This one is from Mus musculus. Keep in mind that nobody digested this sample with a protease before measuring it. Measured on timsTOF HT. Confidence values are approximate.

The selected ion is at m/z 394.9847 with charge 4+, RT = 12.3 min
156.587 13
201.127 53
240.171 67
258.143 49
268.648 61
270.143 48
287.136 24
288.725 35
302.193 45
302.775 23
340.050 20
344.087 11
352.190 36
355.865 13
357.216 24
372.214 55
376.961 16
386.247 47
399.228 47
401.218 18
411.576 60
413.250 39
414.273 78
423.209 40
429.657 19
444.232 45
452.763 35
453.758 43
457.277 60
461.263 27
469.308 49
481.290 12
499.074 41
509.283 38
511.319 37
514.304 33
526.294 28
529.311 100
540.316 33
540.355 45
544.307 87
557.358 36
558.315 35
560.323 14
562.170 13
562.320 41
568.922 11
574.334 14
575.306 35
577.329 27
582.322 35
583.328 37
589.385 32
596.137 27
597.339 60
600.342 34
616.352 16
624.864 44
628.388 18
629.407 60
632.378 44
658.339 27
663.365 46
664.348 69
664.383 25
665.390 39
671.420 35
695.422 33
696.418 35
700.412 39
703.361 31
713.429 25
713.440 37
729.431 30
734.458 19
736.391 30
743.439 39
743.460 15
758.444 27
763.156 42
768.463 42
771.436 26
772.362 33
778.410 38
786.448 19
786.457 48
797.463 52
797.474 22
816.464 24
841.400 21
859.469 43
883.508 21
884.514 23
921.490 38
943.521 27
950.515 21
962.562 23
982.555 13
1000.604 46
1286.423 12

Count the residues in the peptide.
Number of residues: 15.

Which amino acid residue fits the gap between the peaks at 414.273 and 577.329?
It works out to 163.056, which fits tyrosine (Y) (residue mass 163.063).

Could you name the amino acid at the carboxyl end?
The residue is lysine (K).

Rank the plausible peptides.
TLNKTGKAVSYLGPK, probability 0.90

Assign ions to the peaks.
414.273,y4
577.329,y5
962.562,y9
624.864,y12++
457.277,b4
558.315,b5
743.439,b7
582.322,b11++
816.464,y8-H2O
616.352,y12-NH3++
729.431,y14-H2O++
540.316,b5-H2O
597.339,b6-H2O
797.463,b8-NH3
399.228,b8-NH3++
982.555,b10-H2O

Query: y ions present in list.
y4, y5, y9 and y12.

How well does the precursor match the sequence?
With a calculated m/z of 394.9819, the error comes to +7.1 ppm.